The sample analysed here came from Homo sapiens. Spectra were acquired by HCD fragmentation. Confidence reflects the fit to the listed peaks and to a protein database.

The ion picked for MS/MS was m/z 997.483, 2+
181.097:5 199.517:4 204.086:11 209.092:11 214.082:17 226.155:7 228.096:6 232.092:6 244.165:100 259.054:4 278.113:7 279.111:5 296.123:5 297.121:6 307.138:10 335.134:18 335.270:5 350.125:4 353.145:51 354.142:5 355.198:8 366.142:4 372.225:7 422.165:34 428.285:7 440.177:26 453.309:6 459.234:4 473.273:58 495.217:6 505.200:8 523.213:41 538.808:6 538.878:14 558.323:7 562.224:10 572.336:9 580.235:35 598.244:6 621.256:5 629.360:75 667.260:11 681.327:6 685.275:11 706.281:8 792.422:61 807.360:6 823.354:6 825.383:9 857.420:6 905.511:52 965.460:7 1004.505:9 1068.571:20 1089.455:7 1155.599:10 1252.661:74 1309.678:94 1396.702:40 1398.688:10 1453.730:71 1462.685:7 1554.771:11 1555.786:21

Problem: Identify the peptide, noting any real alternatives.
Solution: [-17.0265]-QPSGSTGSGPSYLYGVTQPK, very strong, 99%

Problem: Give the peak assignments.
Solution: 244.165 (y2); 372.225 (y3); 473.273 (y4); 572.336 (y5); 629.360 (y6); 792.422 (y7); 905.511 (y8); 1068.571 (y9); 1155.599 (y10); 1252.661 (y11); 1309.678 (y12); 1396.702 (y13); 1453.730 (y14); 1554.771 (y15); 209.092 (b2); 296.123 (b3); 353.145 (b4); 440.177 (b5); 598.244 (b7); 685.275 (b8); 1089.455 (b12); 226.155 (y2-H2O); 355.198 (y3-NH3); 278.113 (b3-H2O); 335.134 (b4-H2O); 422.165 (b5-H2O); 523.213 (b6-H2O); 580.235 (b7-H2O); 667.260 (b8-H2O); 181.097 (a2); 214.082 (internal SGS-H2O); 232.092 (internal SGS); 681.327 (internal PSYLYG)

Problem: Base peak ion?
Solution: The peak at m/z 244.165 belongs to y2, i.e. the last 2 residues (PK), charge 1+.

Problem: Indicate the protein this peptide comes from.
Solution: Paired immunoglobulin-like type 2 receptor alpha (PILRA, Q9UKJ1), residues 20 to 39.

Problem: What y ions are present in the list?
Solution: y2, y3, y4, y5, y6, y7, y8, y9, y10, y11, y12, y13, y14 and y15.

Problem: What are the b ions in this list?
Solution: b2, b3, b4, b5, b7, b8 and b12.